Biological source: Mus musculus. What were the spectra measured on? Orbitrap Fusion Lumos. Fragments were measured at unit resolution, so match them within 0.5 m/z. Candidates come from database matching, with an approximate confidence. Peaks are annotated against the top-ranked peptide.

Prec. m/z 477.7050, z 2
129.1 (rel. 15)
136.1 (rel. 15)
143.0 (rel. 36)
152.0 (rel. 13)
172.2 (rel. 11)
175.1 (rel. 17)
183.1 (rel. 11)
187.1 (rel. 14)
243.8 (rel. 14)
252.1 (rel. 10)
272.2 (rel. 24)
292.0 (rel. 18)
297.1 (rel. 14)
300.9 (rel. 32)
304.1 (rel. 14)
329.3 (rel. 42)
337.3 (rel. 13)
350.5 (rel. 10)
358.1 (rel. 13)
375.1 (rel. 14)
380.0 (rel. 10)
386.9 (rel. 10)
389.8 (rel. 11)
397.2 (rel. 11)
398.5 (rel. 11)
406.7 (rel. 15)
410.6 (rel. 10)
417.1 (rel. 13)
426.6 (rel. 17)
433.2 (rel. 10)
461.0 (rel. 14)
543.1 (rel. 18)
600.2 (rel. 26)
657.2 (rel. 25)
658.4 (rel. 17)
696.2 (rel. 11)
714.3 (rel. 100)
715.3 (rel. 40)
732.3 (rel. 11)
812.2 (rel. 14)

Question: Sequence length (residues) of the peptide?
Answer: 10 residues in total.

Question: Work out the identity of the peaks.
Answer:
y(1)+ 175.1
y(2)+ 304.1
y(3)+ 417.1
y(8)+ 812.2
y(8)++ 406.7
b(2)+ 143.0
y(5)-H3PO4+ 543.1
y(6)-H3PO4+ 600.2
y(6)-H3PO4++ 300.9
y(7)-H3PO4+ 657.2
y(7)-H3PO4++ 329.3
y(8)-H3PO4+ 714.3
a(3)+ 172.2
y(8)-H3PO4+ M+1 715.3

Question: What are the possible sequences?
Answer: AAGGGGS[Phospho]LER
Confidence in the match: firm
Could also be: n/a

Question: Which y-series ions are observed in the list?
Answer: y1, y2, y3 and y8.